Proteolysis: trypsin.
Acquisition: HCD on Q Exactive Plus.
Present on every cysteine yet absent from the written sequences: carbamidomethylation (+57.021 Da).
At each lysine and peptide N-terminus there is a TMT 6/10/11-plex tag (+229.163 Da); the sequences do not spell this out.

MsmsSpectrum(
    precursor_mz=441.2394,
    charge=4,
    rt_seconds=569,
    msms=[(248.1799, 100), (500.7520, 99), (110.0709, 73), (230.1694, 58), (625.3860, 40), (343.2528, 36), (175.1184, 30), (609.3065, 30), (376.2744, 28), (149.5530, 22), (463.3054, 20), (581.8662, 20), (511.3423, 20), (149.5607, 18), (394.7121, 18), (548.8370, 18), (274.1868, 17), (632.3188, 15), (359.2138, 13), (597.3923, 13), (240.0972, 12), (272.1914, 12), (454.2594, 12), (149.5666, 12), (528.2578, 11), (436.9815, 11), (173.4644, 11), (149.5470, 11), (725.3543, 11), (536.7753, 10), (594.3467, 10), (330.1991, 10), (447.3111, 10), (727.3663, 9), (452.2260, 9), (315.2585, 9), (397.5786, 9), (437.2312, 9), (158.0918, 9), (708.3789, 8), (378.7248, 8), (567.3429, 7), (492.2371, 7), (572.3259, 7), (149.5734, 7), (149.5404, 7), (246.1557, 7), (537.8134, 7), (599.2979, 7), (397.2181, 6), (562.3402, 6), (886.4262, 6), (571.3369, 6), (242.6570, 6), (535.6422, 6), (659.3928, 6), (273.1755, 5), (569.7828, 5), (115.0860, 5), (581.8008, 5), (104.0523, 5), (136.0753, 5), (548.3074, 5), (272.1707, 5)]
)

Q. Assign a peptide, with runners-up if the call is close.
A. LPANHPDRPQMTR [99%]

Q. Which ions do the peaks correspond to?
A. y1 = 175.1184 | y5 = 632.3188 | y6 2+ = 394.7121 | y7 2+ = 452.2260 | y8 2+ = 500.7520 | b1 = 343.2528 | b3 = 511.3423 | b4 = 625.3860 | y1-NH3 = 158.0918 | y8-NH3 2+ = 492.2371 | a1 = 315.2585 | a4 = 597.3923 | p-NH3 4+ = 436.9815 | immonium M = 104.0523 | immonium H = 110.0709 | cleaved tag = 230.1694 | p-NH3 4+ isotope = 437.2312